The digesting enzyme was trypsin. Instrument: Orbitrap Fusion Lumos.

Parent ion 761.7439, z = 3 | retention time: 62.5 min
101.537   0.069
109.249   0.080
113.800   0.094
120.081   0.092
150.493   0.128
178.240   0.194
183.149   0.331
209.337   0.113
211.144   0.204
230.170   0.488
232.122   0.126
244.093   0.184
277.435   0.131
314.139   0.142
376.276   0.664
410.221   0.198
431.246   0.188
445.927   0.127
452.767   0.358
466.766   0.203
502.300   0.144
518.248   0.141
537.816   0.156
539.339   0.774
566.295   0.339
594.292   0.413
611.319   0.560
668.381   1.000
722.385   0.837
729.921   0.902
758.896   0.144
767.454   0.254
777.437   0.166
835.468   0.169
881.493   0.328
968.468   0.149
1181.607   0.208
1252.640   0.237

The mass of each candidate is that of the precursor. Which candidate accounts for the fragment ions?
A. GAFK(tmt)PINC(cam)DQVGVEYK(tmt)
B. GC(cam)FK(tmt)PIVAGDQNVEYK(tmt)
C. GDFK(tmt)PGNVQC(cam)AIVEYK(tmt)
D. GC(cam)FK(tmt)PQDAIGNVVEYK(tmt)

B (GC(cam)FK(tmt)PIVAGDQNVEYK(tmt)). b and y ions matched: 5 for A, 11 for B, 5 for C and 7 for D.

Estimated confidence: 0.99
Peaks accounted for: 376.276 y1, 539.339 y2, 668.381 y3, 767.454 y4, 881.493 y5, 1181.607 y8, 1252.640 y9, 722.385 b4, 410.221 b5^2, 466.766 b6^2, 758.896 b12^2, 183.149 int. PI-CO, 211.144 int. PI, 244.093 int. DQ, 120.081 F immonium, 230.170 tag ion